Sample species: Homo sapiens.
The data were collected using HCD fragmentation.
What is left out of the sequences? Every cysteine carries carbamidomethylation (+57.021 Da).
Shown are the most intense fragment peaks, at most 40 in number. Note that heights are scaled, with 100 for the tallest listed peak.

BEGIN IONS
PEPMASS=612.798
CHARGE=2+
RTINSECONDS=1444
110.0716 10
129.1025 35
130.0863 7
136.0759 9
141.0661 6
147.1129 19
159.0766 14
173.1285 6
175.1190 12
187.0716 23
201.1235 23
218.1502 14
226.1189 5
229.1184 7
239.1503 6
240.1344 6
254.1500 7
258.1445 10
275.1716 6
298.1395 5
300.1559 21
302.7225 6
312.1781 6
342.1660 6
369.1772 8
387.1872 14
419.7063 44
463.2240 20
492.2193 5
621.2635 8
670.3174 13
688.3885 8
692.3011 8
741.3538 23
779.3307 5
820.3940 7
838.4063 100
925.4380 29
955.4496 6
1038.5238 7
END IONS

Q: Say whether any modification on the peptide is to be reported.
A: None.

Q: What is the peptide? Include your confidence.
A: ADLSPAGHEEAK
Assignment confidence: 0.99

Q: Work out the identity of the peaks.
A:
110.0716 imm H
129.1025 y1-H2O+
130.0863 y1-NH3+
147.1129 y1+
159.0766 a2+
187.0716 b2+
201.1235 y2-NH3+
218.1502 y2+
226.1189 int PAG
229.1184 int DL
300.1559 b3+
369.1772 b4-H2O+
387.1872 b4+
419.7063 y8++
463.2240 y9++
492.2193 int PAGHE
621.2635 int PAGHEE
670.3174 y6+
741.3538 y7+
820.3940 y8-H2O+
838.4063 y8+
925.4380 y9+
1038.5238 y10+

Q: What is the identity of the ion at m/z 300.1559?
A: The ion b3+ accounts for m/z 300.1559: the first 3 residues (ADL), charge 1+.